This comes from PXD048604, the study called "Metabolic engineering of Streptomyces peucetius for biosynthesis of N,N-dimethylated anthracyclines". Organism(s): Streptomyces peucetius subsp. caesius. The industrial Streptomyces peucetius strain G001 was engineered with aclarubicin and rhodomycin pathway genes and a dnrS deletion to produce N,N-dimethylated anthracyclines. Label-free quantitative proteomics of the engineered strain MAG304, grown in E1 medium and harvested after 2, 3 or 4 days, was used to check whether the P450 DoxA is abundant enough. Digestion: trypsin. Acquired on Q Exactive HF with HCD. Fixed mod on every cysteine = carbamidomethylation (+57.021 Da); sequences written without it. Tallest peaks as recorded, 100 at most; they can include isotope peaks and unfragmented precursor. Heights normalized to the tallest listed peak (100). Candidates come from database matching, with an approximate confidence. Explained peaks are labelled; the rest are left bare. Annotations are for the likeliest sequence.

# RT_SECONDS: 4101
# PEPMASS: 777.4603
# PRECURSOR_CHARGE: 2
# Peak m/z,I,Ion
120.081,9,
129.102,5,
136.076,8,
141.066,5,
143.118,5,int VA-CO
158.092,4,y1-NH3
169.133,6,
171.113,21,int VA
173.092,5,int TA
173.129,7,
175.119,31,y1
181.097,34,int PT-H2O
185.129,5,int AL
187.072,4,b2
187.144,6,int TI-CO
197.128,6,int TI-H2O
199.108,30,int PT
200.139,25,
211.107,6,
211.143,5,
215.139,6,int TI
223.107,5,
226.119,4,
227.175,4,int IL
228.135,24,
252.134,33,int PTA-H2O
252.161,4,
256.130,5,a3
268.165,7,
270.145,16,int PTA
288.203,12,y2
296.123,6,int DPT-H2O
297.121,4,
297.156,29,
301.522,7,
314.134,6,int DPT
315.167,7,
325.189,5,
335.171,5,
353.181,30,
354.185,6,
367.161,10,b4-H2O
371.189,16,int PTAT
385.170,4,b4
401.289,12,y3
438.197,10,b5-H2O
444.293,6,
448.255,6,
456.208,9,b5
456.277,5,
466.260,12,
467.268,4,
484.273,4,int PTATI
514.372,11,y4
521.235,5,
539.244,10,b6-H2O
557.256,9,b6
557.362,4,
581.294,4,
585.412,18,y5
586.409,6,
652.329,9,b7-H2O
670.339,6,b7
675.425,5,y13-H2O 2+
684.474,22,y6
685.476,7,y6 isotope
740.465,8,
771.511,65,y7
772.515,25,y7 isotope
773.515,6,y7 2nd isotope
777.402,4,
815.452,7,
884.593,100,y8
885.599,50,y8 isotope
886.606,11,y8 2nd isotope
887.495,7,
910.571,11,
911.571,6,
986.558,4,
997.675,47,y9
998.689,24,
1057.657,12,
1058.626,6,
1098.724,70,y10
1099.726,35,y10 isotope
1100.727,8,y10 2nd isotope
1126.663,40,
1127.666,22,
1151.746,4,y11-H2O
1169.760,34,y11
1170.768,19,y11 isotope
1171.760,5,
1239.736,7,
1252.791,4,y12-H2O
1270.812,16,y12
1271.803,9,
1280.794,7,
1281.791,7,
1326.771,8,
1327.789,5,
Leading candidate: ADPTATILSVALLLR, 90%
Modified residues: none
Calculated monoisotopic mass: 1552.9188 Da
Precursor mass error: -8.2 ppm
Backbone bonds with an ion: 13 of 14
Neutral mass: 1552.906 Da
Residues the ladder does not order: A1-D2